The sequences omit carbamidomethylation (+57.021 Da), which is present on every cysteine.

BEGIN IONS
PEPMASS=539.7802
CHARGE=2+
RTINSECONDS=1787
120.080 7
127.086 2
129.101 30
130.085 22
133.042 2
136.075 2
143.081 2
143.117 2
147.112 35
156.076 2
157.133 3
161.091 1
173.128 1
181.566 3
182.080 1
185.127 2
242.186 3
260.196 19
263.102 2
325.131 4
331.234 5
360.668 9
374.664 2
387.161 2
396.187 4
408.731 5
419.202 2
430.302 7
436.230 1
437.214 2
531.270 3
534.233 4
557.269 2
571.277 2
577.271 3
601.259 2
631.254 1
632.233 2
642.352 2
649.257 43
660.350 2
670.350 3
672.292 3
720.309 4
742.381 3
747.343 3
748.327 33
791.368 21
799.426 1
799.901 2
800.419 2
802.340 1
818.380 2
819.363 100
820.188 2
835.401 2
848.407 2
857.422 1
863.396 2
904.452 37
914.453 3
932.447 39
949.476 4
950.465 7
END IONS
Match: FDRDDVALK (prob. 99%)
Calculated monoisotopic mass: 1077.5455 Da
Explained intensity: 83%
Cleavages seen: 7 of 8
From protein: Ferritin heavy chain (FTH1, P02794)
Position in protein: 42-50
Organism: Homo sapiens
Termini: one end was not made by the enzyme
Identified fragments: Imm-F = 120.08, y_1-H2O = 129.10, y_1-NH3 = 130.09, y_1 = 147.11, internal AL-CO = 157.13, internal AL = 185.13, y_2-H2O = 242.19, y_2 = 260.20, b_2 = 263.10, b_5^2 = 325.13, y_3 = 331.23, b_6^2 = 374.66, internal DRD = 387.16, y_7^2 = 408.73, b_3 = 419.20, y_4 = 430.30, prec-NH3^2 = 531.27, b_4 = 534.23, b_5-H2O = 631.25, b_5-NH3 = 632.23, y_6-H2O = 642.35, b_5 = 649.26, y_6 = 660.35, b_6 = 748.33, a_7 = 791.37, y_7-NH3 = 799.43, b_7-NH3 = 802.34, b_7 = 819.36, a_8 = 904.45, b_8 = 932.45

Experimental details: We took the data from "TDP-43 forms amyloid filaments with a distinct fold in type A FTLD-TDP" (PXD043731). Sample from Homo sapiens. The peptides come from proteins digested with chymotrypsin. Data were collected with HCD fragmentation on Orbitrap Eclipse.